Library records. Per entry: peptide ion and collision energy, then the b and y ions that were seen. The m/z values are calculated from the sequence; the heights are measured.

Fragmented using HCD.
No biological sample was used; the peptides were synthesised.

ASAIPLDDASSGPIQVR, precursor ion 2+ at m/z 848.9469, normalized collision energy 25
159.0764: 1 <b2>
175.1190: 2 <y1>
230.1135: 24 <b3>
274.1874: 2 <y2>
343.1976: 22 <b4>
402.2459: 3 <y3>
422.2378: 1 <y8++>
440.2504: 2 <b5>
515.3300: 1 <y4>
553.3344: 1 <b6>
572.7833: 1 <y11++>
612.3828: 3 <y5>
629.3253: 1 <y12++>
668.3614: 1 <b7>
669.4042: 6 <y6>
677.8517: 100 <y13++>
734.3937: 7 <y14++>
756.4363: 4 <y7>
769.9123: 1 <y15++>
783.3883: 1 <b8>
813.4283: 1 <y16++>
843.4683: 5 <y8>
854.4254: 1 <b9>
914.5054: 3 <y9>
941.4575: 1 <b10>
1028.4895: 1 <b11>
1029.5323: 3 <y10>
1085.5110: 1 <b12>
1144.5593: 5 <y11>
1257.6433: 2 <y12>
1295.6478: 1 <b14>
1354.6962: 56 <y13>
1423.7063: 1 <b15>
1467.7802: 1 <y14>
1522.7748: 1 <b16>
1538.8173: 1 <y15>

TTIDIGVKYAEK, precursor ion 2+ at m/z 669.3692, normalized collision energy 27
147.1128: 13 <y1>
203.1026: 50 <b2>
276.1554: 6 <y2>
316.1867: 4 <b3>
347.1925: 7 <y3>
397.7240: 1 <y7++>
431.2137: 53 <b4>
454.2660: 15 <y8++>
510.2558: 15 <y4>
511.7795: 21 <y9++>
544.2977: 8 <b5>
568.3215: 84 <y10++>
601.3192: 4 <b6>
618.8453: 27 <y11++>
638.3508: 34 <y5>
700.3876: 4 <b7>
737.4192: 12 <y6>
794.4407: 100 <y7>
907.5247: 42 <y8>
991.5459: 4 <b9>
1022.5517: 76 <y9>
1062.5830: 5 <b10>
1135.6357: 43 <y10>
1191.6256: 8 <b11>
1236.6835: 1 <y11>

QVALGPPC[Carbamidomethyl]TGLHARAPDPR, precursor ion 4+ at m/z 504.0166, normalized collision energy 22
175.1190: 2 <y1>
228.1343: 12 <b2>
272.1717: 100 <y2>
299.1714: 5 <b3>
387.1987: 3 <y3>
397.5511: 2 <y11+++>
460.2465: 3 <y8++>
469.2769: 7 <b5>
483.2456: 5 <y13+++>
484.2514: 3 <y4>
515.5966: 24 <y14+++>
534.6037: 41 <y15+++>
545.2993: 4 <y10++>
572.2984: 5 <y16+++>
581.2983: 6 <b17+++>
595.8231: 11 <y11++>
595.9774: 19 <y17+++>
616.3162: 1 <b12++>
675.8384: 7 <y12++>
724.3648: 26 <y13++>
801.4019: 6 <y15++>
919.4857: 5 <y8>

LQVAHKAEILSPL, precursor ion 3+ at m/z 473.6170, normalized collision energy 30
132.1019: 9 <y1>
229.1547: 100 <y2>
242.1499: 34 <b2>
316.1867: 7 <y3>
341.2183: 7 <b3>
412.2554: 2 <b4>
439.2481: 6 <b8++>
495.7902: 8 <b9++>
539.8164: 12 <y10++>
549.3143: 3 <b5>
552.3322: 6 <b10++>
595.8482: 15 <b11++>
644.3746: 1 <b12++>
877.4890: 3 <b8>
990.5731: 3 <b9>

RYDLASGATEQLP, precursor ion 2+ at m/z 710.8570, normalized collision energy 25
116.0706: 77 <y1>
229.1547: 35 <y2>
320.1717: 1 <b2>
357.2133: 4 <y3>
417.7089: 10 <b8++>
435.1987: 5 <b3>
468.2327: 19 <b9++>
532.7540: 32 <b10++>
548.2827: 9 <b4>
587.3035: 2 <y5>
596.7833: 70 <b11++>
619.3198: 26 <b5>
653.3253: 100 <b12++>
706.3519: 13 <b6>
763.3734: 7 <b7>
834.4105: 42 <b8>
935.4581: 31 <b9>
1064.5007: 30 <b10>
1192.5593: 99 <b11>
1305.6433: 63 <b12>

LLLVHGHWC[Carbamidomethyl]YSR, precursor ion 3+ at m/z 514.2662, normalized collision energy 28
175.1190: 3 <y1>
227.1754: 30 <b2>
262.1510: 1 <y2>
340.2595: 6 <b3>
386.1658: 3 <y5++>
425.2143: 4 <y3>
454.6952: 5 <y6++>
483.2060: 10 <y7++>
551.7354: 67 <y8++>
585.2449: 9 <y4>
601.2697: 40 <y9++>
657.8116: 100 <y10++>
714.3537: 30 <y11++>
770.4672: 3 <b7>
771.3243: 11 <y5>
908.3832: 9 <y6>
965.4047: 20 <y7>
1102.4635: 4 <y8>

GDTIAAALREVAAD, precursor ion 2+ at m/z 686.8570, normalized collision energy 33
134.0448: 17 <y1>
173.0557: 4 <b2>
205.0819: 35 <y2>
274.1034: 54 <b3>
276.1190: 13 <y3>
387.1874: 11 <b4>
435.2456: 2 <b9++>
458.2245: 8 <b5>
499.7669: 4 <b10++>
529.2617: 7 <b6>
549.3011: 2 <b11++>
600.2988: 5 <b7>
660.3311: 21 <y6>
713.3828: 2 <b8>
773.4152: 28 <y7>
844.4523: 44 <y8>
869.4839: 6 <b9>
915.4894: 71 <y9>
986.5266: 100 <y10>
998.5266: 25 <b10>
1097.5950: 25 <b11>
1099.6106: 8 <y11>
1168.6321: 23 <b12>
1200.6583: 2 <y12>

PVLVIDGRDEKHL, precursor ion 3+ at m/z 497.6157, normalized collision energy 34
132.1019: 5 <y1>
197.1284: 100 <b2>
269.1608: 98 <y2>
310.2125: 36 <b3>
397.2558: 7 <y3>
409.2809: 10 <b4>
427.7276: 45 <y7++>
485.2411: 15 <y8++>
526.2984: 7 <y4>
541.7831: 27 <y9++>
591.3173: 68 <y10++>
637.3920: 3 <b6>
647.8593: 74 <y11++>
697.3936: 25 <y12++>
854.4479: 16 <y7>
969.4749: 30 <y8>
1082.5588: 34 <y9>
1181.6273: 12 <y10>
1222.6790: 1 <b11>

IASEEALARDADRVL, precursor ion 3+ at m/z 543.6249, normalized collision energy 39
132.1019: 3 <y1>
185.1284: 32 <b2>
231.1703: 4 <y2>
272.1605: 2 <b3>
387.2714: 30 <y3>
422.7354: 1 <y7++>
458.2540: 6 <y8++>
502.2984: 2 <y4>
514.7960: 7 <y9++>
530.2457: 2 <b5>
550.3146: 31 <y10++>
573.3355: 20 <y5>
601.2828: 1 <b6>
614.8359: 32 <y11++>
679.3572: 15 <y12++>
688.3624: 10 <y6>
714.3668: 4 <b7>
722.8732: 100 <y13++>
749.3864: 16 <b14++>
758.3917: 95 <y14++>
785.4039: 3 <b8>
915.5007: 2 <y8>

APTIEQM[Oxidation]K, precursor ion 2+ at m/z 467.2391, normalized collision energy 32
147.1128: 5 <y1>
169.0972: 31 <b2>
270.1448: 12 <b3>
294.1482: 13 <y2>
332.6703: 4 <y5++>
383.1942: 1 <y6++>
383.2289: 1 <b4>
422.2068: 10 <y3>
431.7206: 100 <y7++>
512.2715: 1 <b5>
551.2494: 40 <y4>
640.3301: 1 <b6>
664.3334: 37 <y5>
765.3811: 58 <y6>
787.3655: 1 <b7>
862.4339: 7 <y7>

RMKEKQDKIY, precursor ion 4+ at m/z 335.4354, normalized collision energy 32
182.0812: 100 <y1>
273.1469: 14 <b4++>
288.1489: 78 <b2>
295.1652: 9 <y2>
337.1943: 25 <b5++>
397.7240: 16 <y6++>
401.2236: 8 <b6++>
416.2438: 30 <b3>
458.7371: 25 <b7++>
522.7845: 12 <b8++>
545.2864: 34 <b4>
673.3814: 19 <b5>
794.4407: 7 <y6>
801.4399: 11 <b6>
916.4669: 20 <b7>

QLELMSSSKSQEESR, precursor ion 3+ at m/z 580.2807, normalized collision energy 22
175.1190: 1 <y1>
242.1499: 9 <b2>
260.6217: 1 <y4++>
262.1510: 5 <y2>
368.1670: 1 <y6++>
371.1925: 4 <b3>
391.1936: 3 <y3>
432.2145: 3 <y7++>
475.7305: 5 <y8++>
484.2766: 1 <b4>
519.2465: 17 <y9++>
520.2361: 6 <y4>
562.7626: 100 <y10++>
615.3171: 1 <b5>
628.2828: 73 <y11++>
648.2947: 2 <y5>
684.8248: 28 <y12++>
735.3268: 5 <y6>
749.3461: 40 <y13++>
805.8881: 5 <y14++>
863.4218: 1 <y7>
1037.4858: 1 <y9>

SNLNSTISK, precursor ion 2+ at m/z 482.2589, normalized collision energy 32
147.1128: 13 <y1>
202.0822: 100 <b2>
234.1448: 44 <y2>
315.1663: 9 <b3>
347.2289: 15 <y3>
381.7214: 2 <y7++>
429.2092: 1 <b4>
438.7429: 1 <y8++>
448.2766: 13 <y4>
516.2413: 1 <b5>
535.3086: 46 <y5>
649.3515: 66 <y6>
762.4356: 54 <y7>
817.4050: 1 <b8>
876.4785: 2 <y8>

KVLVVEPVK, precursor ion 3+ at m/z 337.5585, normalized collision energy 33
147.1128: 88 <y1>
172.1206: 23 <y3++>
228.1707: 16 <b2>
246.1812: 45 <y2>
286.1761: 1 <y5++>
341.2547: 39 <b3>
343.2340: 100 <y3>
440.3231: 79 <b4>
441.7866: 1 <y8++>
472.2766: 11 <y4>
539.3915: 19 <b5>
571.3450: 7 <y5>
668.4341: 1 <b6>
670.4134: 1 <y6>